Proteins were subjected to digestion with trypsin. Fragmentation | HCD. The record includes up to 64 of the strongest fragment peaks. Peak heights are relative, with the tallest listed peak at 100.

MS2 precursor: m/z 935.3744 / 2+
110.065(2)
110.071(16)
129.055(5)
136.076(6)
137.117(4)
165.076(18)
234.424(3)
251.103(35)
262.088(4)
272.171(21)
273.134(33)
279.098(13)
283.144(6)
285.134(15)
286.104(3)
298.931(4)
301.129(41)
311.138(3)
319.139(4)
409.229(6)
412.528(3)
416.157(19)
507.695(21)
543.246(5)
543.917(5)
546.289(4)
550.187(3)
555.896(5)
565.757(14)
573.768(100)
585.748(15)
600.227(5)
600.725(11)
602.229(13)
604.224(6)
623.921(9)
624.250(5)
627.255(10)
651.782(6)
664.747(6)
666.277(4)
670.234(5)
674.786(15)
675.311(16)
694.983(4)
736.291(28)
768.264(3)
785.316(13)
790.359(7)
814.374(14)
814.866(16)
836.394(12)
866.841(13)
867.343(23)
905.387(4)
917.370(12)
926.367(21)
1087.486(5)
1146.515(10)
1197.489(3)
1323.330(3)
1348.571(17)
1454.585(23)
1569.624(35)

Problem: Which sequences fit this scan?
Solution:
  HYN(+0.98)GEAYEDDEHHPR - 99%

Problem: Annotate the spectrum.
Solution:
- 301.129: b(2)
- 1569.624: y(13)
- 273.134: a(2)
- 1454.585: y(12)
- 867.343: y(14)++ isotope
- 272.171: y(2)
- 926.367: prec-H2O++
- 416.157: b(3)
- 110.071: immonium H
- 602.229: b(5)
- 866.841: y(14)++
- 785.316: y(13)++
- 790.359: y(6)
- 409.229: y(3)
- 136.076: immonium Y
- 546.289: y(4)
- 905.387: y(7)
- 1197.489: y(9)

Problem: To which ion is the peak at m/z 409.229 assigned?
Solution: Peak m/z 409.229 -> y(3): the last 3 residues (HPR), charge 1+.

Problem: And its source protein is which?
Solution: DnaJ homolog subfamily A member 1 (DNAJA1, P31689), residues 375 to 389.

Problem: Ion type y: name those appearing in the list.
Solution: y2, y3, y4, y6, y7, y9, y12, y13 and y14.